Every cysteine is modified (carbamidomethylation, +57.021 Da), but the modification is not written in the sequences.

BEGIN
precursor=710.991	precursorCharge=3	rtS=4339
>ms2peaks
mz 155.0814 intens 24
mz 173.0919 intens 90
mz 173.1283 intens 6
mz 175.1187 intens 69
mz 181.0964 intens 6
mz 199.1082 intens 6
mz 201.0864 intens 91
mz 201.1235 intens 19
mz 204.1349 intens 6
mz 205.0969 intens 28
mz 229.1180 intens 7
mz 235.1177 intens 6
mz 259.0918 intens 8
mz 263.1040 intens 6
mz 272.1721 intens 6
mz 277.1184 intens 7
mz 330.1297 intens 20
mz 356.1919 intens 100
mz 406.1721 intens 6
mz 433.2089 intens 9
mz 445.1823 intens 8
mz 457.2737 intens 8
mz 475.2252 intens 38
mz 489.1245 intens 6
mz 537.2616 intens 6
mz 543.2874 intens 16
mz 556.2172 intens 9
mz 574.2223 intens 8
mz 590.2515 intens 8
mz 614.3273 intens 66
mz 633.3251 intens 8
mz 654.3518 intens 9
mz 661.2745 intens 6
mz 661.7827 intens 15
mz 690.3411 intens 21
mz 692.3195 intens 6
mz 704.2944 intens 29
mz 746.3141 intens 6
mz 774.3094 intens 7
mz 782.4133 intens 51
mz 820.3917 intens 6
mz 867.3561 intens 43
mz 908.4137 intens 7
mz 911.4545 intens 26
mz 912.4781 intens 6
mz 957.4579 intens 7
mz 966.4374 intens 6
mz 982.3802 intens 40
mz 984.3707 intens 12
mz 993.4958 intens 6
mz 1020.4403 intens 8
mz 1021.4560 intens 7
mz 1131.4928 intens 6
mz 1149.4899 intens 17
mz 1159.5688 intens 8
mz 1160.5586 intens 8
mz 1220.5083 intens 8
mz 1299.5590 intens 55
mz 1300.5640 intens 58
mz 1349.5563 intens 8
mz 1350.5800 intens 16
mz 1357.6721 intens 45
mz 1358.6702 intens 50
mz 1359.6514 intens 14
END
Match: AEEYGSHPTTFEAPAN[Ammonia-loss]GTIR 70%
Measured neutral mass: 2129.951 Da
Peak assignments: 173.0919 [a2]; 175.1187 [y1]; 181.0964 [PT-H2O internal]; 199.1082 [PT internal]; 201.0864 [b2]; 235.1177 [HP internal]; 259.0918 [EE internal]; 277.1184 [FE internal]; 330.1297 [b3]; 356.1919 [y7^2+]; 445.1823 [YGSH internal]; 537.2616 [PAN[Ammonia-loss]GTI internal]; 543.2874 [y5]; 614.3273 [y6]; 774.3094 [b7]; 782.4133 [y8]; 911.4545 [y9]; 1021.4560 [y19-H2O^2+]; 1159.5688 [y11]; 1220.5083 [b11]; 1349.5563 [b12]; 1357.6721 [y13]; 1358.6702 [y13 M+1]

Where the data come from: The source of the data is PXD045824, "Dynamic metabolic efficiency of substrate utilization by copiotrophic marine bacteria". The study's record names Alteromonas macleodii and Ruegeria pomeroyi DSS-3. Experimental condition: strain: DSS-3; material: cells; medium: acetate. Proteins were proteolysed with trypsin. Instrument | Orbitrap Fusion.